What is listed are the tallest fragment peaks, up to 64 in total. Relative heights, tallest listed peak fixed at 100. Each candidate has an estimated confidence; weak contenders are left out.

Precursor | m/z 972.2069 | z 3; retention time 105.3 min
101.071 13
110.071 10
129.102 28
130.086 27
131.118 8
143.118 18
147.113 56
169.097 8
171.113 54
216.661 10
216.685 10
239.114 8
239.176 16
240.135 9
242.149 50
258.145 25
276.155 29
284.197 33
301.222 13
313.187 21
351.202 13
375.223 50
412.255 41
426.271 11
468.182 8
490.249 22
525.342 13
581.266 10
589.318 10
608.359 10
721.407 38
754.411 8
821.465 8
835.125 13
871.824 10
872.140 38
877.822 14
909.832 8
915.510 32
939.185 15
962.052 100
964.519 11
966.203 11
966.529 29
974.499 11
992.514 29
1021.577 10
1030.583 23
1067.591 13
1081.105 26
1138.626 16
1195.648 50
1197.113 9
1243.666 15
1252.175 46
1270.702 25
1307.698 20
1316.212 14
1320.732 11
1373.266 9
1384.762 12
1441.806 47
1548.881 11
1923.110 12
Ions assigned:
147.11 y1
276.16 y2
375.22 y3
490.25 y4
589.32 y5
608.36 y10++
1441.81 y12
721.41 y12++
821.47 y14++
1923.11 y17
962.05 y17++
1030.58 y18++
1081.11 y19++
1138.63 y20++
1195.65 y21++
1252.18 y22++
1316.21 y23++
915.51 y24+++
939.19 y25+++
171.11 b2
284.20 b3
412.26 b4
525.34 b5
754.41 b7
992.51 b9
1270.70 b23++
1384.76 b25++
129.10 y1-H2O
130.09 y1-NH3
258.15 y2-H2O
1021.58 y18-H2O++
1243.67 y22-NH3++
1307.70 y23-NH3++
974.50 b9-H2O
143.12 a2
964.52 a9
966.20 precursor-H2O+++
966.53 precursor-NH3+++
169.10 int(PA)
239.11 int(TH)
242.15 int(IQ)
313.19 int(AIQ)
426.27 int(AIQL)
468.18 int(NDTH)
101.07 Q immonium
110.07 H immonium
Likeliest peptide: VAIQLNDTHPALSIPELMRILVDVEK [0.99]
Modified residues: none
Elemental formula: C130H220N34O39S
Precursor mass error: -0.3 ppm
Explained intensity: 84%
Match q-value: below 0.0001
Protein match: Glycogen phosphorylase, brain form (Pygb, Q8CI94)
Location: 334-359
Organism: Mus musculus
Measured neutral mass: 2913.599 Da

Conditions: Material from Mus musculus was analysed. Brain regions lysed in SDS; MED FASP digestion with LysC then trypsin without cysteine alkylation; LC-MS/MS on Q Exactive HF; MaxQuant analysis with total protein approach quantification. Conditions of this sample: strain: C57BL/10J; extract: SDS lysate, MED FASP LysC and trypsin digest. The proteins underwent trypsin digestion. Instrument and fragmentation method: Q Exactive HF, HCD.